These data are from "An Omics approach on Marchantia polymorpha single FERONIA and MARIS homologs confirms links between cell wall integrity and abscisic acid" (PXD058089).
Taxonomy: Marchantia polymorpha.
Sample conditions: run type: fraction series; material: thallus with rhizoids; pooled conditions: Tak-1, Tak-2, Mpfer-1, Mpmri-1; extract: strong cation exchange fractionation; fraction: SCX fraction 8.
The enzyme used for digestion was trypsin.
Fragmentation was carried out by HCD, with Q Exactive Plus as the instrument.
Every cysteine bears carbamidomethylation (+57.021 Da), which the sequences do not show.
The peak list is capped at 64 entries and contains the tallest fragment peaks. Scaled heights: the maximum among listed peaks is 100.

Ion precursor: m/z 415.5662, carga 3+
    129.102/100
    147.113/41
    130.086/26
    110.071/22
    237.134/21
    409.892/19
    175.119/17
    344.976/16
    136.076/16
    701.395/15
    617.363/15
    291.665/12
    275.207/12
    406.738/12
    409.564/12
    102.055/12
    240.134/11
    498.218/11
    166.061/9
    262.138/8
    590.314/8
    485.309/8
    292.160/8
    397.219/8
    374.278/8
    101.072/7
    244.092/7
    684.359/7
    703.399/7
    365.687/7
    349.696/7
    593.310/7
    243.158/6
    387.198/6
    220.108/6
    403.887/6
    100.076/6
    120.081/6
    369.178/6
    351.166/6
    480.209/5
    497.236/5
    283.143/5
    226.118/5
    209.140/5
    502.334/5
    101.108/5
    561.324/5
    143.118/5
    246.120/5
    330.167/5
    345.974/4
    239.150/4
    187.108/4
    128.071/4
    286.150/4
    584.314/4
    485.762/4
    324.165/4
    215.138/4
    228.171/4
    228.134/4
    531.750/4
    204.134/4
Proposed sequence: QKEEIDQVKK
Match probability: 0.99
Modifications: none | Molecular formula: C53H93N15O19 | Monoisotopic mass: 1243.6772 Da | Share of listed intensity explained: 50% | Cleavages seen: 5 of 9 | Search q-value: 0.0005 | Protein: HMG box domain-containing protein (AXG93_312s1070, A0A176W6I5) | Location: 352-361 | Residues the ladder does not order: Q1-I5
Marked peaks:
101.072 → a1+
101.108 → imm K
102.055 → imm E
120.081 → b2-H2O++
129.102 → y1-H2O+
130.086 → y1-NH3+
147.113 → y1+
239.150 → b2-H2O+
240.134 → b2-NH3+
243.158 → y4-NH3++
275.207 → y2+
369.178 → b3-NH3+
374.278 → y3+
409.564 → precursor-H2O+++
409.892 → precursor-NH3+++
485.309 → y4-NH3+
485.762 → y8-H2O++
497.236 → b4-H2O+
498.218 → b4-NH3+
502.334 → y4+
617.363 → y5+